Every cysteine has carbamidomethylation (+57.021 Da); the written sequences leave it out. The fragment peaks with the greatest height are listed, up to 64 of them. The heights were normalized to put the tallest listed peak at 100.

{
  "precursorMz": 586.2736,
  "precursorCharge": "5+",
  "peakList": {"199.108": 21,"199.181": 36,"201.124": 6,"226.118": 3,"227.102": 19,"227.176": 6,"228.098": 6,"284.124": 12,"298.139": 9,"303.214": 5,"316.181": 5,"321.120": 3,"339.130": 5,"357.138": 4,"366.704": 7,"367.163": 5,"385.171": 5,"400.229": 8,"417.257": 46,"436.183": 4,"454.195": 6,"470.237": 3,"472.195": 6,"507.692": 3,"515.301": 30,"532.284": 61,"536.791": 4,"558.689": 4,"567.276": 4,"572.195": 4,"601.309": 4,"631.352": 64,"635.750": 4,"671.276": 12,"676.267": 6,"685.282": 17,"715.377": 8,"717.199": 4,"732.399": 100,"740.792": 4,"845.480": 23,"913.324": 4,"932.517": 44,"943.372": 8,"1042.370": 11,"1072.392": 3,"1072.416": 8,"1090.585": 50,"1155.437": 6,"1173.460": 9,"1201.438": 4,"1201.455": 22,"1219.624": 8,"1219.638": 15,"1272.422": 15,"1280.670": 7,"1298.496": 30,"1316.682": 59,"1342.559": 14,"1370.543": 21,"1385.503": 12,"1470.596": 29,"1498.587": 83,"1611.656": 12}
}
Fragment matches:
732.399 y6
1498.587 b13
631.352 y5
532.284 y4
1316.682 y12
1090.585 y10
417.257 y3
932.517 y8
199.181 a2
1470.596 a13
845.480 y7
1201.455 b10
199.108 int. EP-CO
227.102 int. EP
284.124 int. PEG
298.139 int. EPA
1173.460 a10
1219.624 y11
400.229 y3-NH3
943.372 b8
1072.416 b9
366.704 y6 2+
201.124 int. SL
227.176 b2
385.171 int. PEGT
303.214 y2
316.181 y5 2+
536.791 y10-H2O 2+
601.309 y11-H2O 2+
Peptide call: LIDDYGVEEEPAELPEGTSLTVDNKR + a calcium ion in place of two protons (+37.947 Da) (site open)
Chance of being right: 90%
Species: Homo sapiens; Neutral mass: 2926.332 Da

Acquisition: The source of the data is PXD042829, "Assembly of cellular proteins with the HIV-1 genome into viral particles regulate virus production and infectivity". The sample was sourced from Homo sapiens. The sample: strain: Jurkat Flp-In T-REx; material: GFP-trap immunoprecipitate from cell lysate. Digestion was done with trypsin. Note that the instrument was Q Exactive. The software merged each recognised isotope cluster into one peak at charge 1.